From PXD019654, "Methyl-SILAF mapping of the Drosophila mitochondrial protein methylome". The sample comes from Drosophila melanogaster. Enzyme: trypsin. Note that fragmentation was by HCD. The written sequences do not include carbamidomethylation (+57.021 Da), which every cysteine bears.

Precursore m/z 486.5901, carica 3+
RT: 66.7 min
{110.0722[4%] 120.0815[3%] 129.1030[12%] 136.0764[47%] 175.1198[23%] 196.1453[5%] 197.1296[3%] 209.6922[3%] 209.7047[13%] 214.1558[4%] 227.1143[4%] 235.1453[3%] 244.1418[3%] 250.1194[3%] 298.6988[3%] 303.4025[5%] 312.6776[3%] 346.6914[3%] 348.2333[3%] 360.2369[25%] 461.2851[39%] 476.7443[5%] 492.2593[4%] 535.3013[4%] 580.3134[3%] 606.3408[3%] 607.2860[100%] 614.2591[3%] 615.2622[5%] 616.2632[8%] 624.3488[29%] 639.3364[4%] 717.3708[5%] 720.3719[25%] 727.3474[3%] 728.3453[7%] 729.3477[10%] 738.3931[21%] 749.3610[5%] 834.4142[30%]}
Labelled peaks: y1 +R = 175.1198, y3 +GK = 360.2369, y4 +T = 461.2851, y5 +Y = 624.3488, y5(2+) = 312.6776, y6 +N = 738.3931, b2 +SR = 244.1418, b4 +FT = 492.2593, b5 +D = 607.2860, b6 +I = 720.3719, b7 +N = 834.4142, y5-18 = 606.3408, b2-17 = 227.1143, immonium F = 120.0815, immonium Y = 136.0764
Putative IDs:
1) SRFTDINYTGKR - 99%
PTMs: none; Precursor error: +4.2 ppm; Bond coverage: 8 of 11; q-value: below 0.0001; Observed mass: 1456.748 Da; Residues whose order the peaks leave open: S1-R2, F3-T4, G10-K11